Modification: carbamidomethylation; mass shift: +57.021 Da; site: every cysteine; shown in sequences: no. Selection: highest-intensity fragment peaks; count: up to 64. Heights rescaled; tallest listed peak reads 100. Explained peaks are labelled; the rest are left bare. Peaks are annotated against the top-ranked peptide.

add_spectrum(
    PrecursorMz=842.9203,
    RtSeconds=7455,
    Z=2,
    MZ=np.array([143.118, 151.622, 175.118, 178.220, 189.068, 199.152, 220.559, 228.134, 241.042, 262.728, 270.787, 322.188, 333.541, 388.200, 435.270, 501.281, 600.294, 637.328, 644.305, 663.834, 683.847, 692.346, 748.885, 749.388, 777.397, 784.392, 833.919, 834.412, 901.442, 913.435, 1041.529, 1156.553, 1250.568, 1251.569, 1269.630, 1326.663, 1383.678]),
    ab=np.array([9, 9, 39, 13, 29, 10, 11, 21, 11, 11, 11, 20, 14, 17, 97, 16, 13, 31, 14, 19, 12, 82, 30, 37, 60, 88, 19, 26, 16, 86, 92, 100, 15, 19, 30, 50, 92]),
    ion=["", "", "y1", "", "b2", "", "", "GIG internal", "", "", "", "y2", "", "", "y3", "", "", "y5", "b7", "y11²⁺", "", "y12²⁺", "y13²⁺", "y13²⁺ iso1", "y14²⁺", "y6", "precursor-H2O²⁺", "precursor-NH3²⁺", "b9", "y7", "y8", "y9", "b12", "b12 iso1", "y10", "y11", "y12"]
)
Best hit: MGIGGLDKEFSDIFR (0.99)
Modified residues: none
Chemical formula: C75H117N19O23S
Explained intensity: 88%
Cleavages seen: 13 of 14
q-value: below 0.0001
Protein: Vesicle-fusing ATPase (NSF, P46459)
Residues: 218-232
Species: Homo sapiens
Order taken from the database: S11-D12

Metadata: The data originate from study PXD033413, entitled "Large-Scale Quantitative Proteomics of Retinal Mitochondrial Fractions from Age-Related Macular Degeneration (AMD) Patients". The sample was prepared from Homo sapiens. Sample details: material: retinal pigment epithelium, organelle-enriched fraction; clinical group: early AMD (Minnesota Grading System stage 2). The proteins underwent trypsin digestion. Spectrometer: Orbitrap Fusion Lumos.